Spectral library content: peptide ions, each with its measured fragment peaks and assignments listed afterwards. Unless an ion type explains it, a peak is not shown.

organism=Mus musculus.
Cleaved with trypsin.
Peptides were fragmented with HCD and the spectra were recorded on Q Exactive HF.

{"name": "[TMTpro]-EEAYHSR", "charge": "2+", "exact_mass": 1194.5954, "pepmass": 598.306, "mz_array": [136.076, 157.108, 158.092, 175.119, 225.098, 244.140, 245.124, 262.151, 273.134, 301.130, 305.215, 372.167, 382.183, 399.210, 406.263, 434.258, 502.242, 535.304, 545.248, 562.275, 563.300, 589.300, 606.341, 616.283, 633.311, 634.338, 744.341, 745.328, 762.354, 769.406, 797.401], "intensity_array": [18, 13, 23, 100, 30, 9, 11, 34, 7, 30, 18, 14, 35, 18, 11, 25, 6, 6, 12, 13, 38, 7, 7, 9, 93, 69, 10, 7, 50, 28, 65], "assignment": ["Y immonium", "y1-H2O", "y1-NH3", "y1", "internal HS", "y2-H2O", "y2-NH3", "y2", "internal YH-CO", "internal YH", "intact tag", "internal AYH", "y3-NH3", "y3", "a1", "b1", "b6-H2O^2", "a2", "y4-NH3", "y4", "b2", "precursor-H2O^2", "a3", "y5-NH3", "y5", "b3", "y6-H2O", "y6-NH3", "y6", "a4", "b4"]}
Assignment confidence: 99%